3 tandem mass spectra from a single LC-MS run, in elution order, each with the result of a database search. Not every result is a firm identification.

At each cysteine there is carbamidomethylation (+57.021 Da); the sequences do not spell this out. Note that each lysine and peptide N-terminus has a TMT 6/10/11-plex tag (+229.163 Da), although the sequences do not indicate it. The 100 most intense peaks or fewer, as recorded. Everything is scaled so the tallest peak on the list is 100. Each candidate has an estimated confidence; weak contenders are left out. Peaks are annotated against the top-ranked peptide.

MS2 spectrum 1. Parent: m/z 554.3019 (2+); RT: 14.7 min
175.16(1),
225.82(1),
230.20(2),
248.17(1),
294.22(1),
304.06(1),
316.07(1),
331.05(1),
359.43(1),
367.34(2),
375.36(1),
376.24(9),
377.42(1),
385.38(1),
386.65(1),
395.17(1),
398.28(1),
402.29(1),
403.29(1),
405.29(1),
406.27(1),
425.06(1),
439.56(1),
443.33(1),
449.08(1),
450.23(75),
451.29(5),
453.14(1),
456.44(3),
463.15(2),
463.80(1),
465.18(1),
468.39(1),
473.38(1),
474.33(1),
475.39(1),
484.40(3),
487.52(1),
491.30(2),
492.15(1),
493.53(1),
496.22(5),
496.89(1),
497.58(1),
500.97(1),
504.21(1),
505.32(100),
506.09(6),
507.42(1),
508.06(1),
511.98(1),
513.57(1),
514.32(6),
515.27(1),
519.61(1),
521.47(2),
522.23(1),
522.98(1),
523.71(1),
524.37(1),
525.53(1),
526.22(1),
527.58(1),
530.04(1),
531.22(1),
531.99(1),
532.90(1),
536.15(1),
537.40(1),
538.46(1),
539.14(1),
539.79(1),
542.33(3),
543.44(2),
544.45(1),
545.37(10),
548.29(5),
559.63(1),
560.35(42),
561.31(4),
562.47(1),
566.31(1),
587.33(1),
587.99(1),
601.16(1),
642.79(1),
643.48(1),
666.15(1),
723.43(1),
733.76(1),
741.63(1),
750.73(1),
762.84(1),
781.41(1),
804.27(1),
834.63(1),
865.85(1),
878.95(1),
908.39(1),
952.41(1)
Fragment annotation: none made
Possible identities: no peptide assigned
Observed mass: 1106.589 Da

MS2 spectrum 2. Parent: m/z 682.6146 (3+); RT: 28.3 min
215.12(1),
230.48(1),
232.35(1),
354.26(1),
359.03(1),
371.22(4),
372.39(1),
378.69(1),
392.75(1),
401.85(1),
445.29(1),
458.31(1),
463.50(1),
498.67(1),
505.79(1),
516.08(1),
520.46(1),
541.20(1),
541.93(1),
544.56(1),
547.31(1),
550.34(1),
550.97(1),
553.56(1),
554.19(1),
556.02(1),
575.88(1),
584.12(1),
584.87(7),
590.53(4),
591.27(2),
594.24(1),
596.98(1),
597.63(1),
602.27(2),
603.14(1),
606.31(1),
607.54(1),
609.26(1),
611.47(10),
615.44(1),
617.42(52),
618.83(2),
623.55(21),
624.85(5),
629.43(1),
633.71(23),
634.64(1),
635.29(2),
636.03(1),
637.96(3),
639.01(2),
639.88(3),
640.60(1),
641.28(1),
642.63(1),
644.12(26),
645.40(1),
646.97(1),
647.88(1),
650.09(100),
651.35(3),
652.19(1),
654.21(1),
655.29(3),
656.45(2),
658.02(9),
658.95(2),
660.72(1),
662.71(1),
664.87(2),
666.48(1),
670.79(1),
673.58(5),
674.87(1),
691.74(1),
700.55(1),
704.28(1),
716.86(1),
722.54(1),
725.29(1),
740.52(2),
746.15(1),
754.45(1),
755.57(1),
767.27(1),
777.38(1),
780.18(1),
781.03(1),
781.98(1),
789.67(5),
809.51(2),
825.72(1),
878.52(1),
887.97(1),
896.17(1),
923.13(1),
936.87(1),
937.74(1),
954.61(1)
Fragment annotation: none made
Possible identities: unidentified
Observed mass: 2044.822 Da

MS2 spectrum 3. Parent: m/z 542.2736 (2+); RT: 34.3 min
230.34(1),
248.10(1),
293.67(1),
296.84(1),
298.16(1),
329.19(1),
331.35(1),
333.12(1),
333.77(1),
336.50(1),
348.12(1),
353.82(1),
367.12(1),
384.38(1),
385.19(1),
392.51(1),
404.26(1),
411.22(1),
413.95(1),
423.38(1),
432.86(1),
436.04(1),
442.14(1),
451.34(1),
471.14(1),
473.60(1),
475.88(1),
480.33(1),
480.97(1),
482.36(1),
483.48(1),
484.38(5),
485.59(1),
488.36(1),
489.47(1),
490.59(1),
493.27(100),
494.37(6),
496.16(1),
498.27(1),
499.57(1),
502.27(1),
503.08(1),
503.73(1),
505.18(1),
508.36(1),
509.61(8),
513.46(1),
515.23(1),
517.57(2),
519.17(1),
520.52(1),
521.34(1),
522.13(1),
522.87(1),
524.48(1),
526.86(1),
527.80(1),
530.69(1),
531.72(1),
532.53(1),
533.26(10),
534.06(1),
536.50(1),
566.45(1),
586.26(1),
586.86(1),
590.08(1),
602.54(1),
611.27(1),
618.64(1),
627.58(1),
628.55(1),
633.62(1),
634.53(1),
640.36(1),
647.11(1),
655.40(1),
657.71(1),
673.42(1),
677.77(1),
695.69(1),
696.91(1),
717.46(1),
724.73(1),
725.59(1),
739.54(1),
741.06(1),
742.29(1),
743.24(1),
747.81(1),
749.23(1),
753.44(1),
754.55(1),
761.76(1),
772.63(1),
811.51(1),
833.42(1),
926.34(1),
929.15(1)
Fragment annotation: none made
Possible identities: unassigned
Observed mass: 1082.533 Da

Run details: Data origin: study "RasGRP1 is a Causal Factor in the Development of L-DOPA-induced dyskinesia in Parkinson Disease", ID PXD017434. Derived from Mus musculus. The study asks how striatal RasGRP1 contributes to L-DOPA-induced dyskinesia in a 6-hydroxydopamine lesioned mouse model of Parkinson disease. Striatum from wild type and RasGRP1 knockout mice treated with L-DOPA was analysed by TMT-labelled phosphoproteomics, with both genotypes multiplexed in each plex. Experimental condition: material: striatum; treatment: L-DOPA; extract: phosphopeptide enrichment (Fe-NTA). Protease: trypsin. Acquired on Orbitrap Fusion with CID. Fragment masses are of low resolution, good to about 0.5 m/z.